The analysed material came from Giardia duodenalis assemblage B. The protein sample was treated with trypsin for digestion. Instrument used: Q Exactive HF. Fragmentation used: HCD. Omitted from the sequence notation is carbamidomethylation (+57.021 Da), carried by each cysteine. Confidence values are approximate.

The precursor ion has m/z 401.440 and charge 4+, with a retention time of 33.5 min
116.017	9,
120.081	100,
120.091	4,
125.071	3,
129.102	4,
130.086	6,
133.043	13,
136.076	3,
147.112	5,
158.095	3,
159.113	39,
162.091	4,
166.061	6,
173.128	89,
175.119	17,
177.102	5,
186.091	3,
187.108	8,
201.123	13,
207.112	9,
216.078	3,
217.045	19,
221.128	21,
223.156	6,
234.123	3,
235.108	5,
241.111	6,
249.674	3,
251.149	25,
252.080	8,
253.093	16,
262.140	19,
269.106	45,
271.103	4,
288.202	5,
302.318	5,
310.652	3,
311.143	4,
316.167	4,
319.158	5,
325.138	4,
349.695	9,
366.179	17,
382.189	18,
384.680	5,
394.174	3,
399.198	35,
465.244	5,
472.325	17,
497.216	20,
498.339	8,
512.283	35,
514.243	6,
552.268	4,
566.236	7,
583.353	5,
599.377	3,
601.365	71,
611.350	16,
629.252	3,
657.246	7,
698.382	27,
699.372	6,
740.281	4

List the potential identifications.
MHLDCTFSVLHDK
Estimated probability: 99%

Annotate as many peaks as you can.
y1 at 147.112; y2 at 262.140; y3 at 399.198; y4 at 512.283; y5 at 611.350; y6 at 698.382; y6^2+ at 349.695; y8^3+ at 316.167; b2 at 269.106; b3 at 382.189; b4 at 497.216; b5 at 657.246; y1-H2O at 129.102; y1-NH3 at 130.086; y8-NH3^2+ at 465.244; b6-H2O at 740.281; a2 at 241.111; a5 at 629.252; internal SV-CO at 159.113; internal SV at 187.108; internal FS-CO at 207.112; internal HL-CO at 223.156; internal FS at 235.108; internal HL at 251.149; internal HD at 253.093; internal HLD at 366.179; immonium F at 120.081; immonium C(cam) at 133.043

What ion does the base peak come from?
The ion immonium F gives the peak at m/z 120.081; it corresponds to the immonium ion of phenylalanine.

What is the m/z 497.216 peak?
Ion: b4. m/z: 497.216. Corresponds to the first 4 residues (MHLD), charge 1+.

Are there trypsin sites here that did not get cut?
None were missed.

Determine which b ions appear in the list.
b2, b3, b4 and b5.